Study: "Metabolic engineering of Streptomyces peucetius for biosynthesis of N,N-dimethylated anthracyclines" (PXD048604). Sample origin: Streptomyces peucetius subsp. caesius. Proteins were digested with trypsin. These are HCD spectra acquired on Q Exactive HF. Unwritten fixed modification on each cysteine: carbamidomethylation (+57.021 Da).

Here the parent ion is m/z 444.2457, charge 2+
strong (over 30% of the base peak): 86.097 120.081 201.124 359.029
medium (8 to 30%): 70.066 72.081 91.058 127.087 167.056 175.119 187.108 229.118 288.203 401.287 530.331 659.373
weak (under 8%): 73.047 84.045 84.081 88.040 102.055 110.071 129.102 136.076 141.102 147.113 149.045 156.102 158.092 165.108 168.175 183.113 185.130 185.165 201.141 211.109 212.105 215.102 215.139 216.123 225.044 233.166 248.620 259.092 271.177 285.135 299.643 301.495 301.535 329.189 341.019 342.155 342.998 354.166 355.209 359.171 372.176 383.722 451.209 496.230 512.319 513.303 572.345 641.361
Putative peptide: DLEELLR
Match confidence: confident
Monoisotopic mass: 886.4760 Da
Bond coverage: 5 of 6
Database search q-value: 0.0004
Measured neutral mass: 886.477 Da
Stretches of unproven order: D1-L2
Fragment ions:
mz,ion
201.124,a2
86.097,imm L/I
659.373,y5
175.119,y1
530.331,y4
229.118,b2
401.287,y3
288.203,y2
102.055,imm E
641.361,y5-H2O
88.040,a1
84.045,imm E-H2O
271.177,y2-NH3
512.319,y4-H2O
372.176,internal LEE
158.092,y1-NH3
211.109,b2-H2O
354.166,internal LEE-H2O
259.092,internal EE
513.303,y4-NH3